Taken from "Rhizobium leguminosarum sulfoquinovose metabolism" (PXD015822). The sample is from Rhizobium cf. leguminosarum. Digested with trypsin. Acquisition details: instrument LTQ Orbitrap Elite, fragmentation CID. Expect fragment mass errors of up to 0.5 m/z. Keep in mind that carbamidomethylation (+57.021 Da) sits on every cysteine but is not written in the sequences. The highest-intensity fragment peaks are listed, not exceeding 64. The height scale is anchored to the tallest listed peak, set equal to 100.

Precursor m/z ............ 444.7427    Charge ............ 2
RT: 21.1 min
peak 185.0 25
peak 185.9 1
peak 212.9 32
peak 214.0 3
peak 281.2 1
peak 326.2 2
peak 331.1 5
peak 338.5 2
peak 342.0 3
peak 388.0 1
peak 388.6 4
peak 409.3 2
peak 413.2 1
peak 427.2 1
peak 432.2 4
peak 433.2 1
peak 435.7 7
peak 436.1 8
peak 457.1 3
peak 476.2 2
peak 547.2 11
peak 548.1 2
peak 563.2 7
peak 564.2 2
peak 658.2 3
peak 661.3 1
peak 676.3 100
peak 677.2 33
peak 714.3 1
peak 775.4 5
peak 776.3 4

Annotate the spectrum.
- y3 +GVR, 331.1
- y4 +T, 432.2
- y5 +D, 547.2
- y6 +E, 676.3
- y7 +V, 775.4
- b2 +IV, 212.9
- b3 +E, 342.0
- b4 +D, 457.1
- b7 +TGV, 714.3
- y6-H2O, 658.2
- a2, 185.0
- p-H2O++, 435.7
- y4 isotope, 433.2
- y5 isotope, 548.1
- y6 isotope, 677.2

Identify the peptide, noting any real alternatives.
IVEDTGVR (prob. 0.99)

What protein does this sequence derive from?
Large ribosomal subunit protein bL19 (rplS, A0A3S3YBQ9, Rhizobium leguminosarum), residues 114 to 121 (not unique: other genes encoding it, 1).

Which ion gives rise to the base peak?
mz=676.3; ion=y6; description=the last 6 residues (EDTGVR), charge 1+

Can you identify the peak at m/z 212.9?
m/z 212.9 corresponds to b2, i.e. the first 2 residues (IV), charge 1+.

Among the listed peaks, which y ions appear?
y3, y4, y5, y6 and y7.